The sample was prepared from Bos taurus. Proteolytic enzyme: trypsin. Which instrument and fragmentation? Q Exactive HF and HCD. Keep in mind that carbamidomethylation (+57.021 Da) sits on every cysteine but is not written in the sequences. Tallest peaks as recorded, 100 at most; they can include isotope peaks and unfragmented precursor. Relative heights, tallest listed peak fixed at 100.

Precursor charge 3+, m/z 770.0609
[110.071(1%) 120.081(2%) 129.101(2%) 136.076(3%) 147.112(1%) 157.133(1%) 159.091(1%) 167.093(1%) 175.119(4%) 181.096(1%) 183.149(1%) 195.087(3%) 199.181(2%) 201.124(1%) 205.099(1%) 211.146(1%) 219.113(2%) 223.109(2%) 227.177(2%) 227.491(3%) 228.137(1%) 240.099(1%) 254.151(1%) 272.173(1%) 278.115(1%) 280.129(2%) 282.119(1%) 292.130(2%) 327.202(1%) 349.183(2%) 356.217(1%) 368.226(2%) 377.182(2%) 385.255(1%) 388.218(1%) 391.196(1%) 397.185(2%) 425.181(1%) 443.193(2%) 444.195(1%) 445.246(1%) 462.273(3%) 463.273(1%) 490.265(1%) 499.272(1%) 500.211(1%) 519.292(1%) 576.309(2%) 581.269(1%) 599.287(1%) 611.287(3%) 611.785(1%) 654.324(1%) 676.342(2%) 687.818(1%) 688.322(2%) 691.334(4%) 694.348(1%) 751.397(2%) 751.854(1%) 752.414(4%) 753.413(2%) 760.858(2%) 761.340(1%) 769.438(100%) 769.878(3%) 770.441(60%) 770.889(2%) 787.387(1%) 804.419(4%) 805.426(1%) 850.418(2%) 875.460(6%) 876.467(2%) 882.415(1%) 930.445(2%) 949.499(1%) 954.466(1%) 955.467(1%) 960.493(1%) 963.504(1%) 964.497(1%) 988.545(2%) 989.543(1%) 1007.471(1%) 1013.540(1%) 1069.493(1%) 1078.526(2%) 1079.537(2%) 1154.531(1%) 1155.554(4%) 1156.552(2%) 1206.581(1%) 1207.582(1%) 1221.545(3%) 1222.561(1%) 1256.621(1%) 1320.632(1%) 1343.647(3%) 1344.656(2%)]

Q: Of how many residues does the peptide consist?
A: 20 amino acid residues.

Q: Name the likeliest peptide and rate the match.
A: YQLEKEESVDVLAIDNTSVR (99%)

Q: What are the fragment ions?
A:
ion	m/z
Imm-Y	136.076
y(1)	175.119
b(2)	292.130
y(4)-NH3	445.246
y(4)	462.273
y(4) 13C	463.273
y(5)	576.309
b(10)²⁺	611.287
b(10)²⁺ 13C	611.785
y(6)	691.334
y(7)-NH3	787.387
y(7)	804.419
y(7) 13C	805.426
y(8)	875.460
y(8) 13C	876.467
y(9)	988.545
y(9) 13C	989.543
b(8)	1007.471
b(11)	1320.632

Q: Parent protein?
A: Methylmalonyl-CoA mutase, mitochondrial (MMUT, Q9GK13), residues 492 to 511.